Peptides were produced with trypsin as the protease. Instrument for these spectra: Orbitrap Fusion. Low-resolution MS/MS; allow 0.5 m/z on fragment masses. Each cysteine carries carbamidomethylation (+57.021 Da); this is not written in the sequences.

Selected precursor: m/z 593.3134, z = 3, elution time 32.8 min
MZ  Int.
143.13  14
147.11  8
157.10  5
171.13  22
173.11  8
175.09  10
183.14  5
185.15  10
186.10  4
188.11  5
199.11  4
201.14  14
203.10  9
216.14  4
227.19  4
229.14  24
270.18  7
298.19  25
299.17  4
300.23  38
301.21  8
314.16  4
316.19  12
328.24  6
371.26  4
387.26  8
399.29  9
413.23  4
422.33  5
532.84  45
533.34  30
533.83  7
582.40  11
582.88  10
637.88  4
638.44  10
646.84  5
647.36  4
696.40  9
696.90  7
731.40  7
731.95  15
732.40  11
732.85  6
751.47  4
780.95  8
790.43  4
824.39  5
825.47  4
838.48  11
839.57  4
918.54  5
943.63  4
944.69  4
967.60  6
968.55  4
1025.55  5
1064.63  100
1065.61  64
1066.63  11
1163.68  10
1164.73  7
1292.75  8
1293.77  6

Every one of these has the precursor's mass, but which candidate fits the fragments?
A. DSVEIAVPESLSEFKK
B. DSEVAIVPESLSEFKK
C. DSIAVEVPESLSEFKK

Option C. Matching the b and y ions to the spectrum gives 11 for A, 11 for B and 17 for C.

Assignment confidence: firm, 99%
Peak labels: 1064.63 (y9) | 1065.61 (y9 13C) | 532.84 (y9 2+) | 298.19 (b3-H2O) | 731.95 (y13 2+) | 316.19 (b3) | 582.40 (y10 2+) | 838.48 (y7) | 175.09 (a2) | 1163.68 (y10) | 638.44 (y5) | 696.40 (y12 2+ or b7-H2O) | 203.10 (b2) | 147.11 (y1) | 387.26 (b4) | 1292.75 (y11) | 1164.73 (y10 13C) | 1293.77 (y11 13C) | 967.60 (y8) | 422.33 (y3) | 646.84 (y11 2+) | 839.57 (y7 13C) | 751.47 (y6) | 637.88 (y11-H2O 2+) | 968.55 (y8 13C)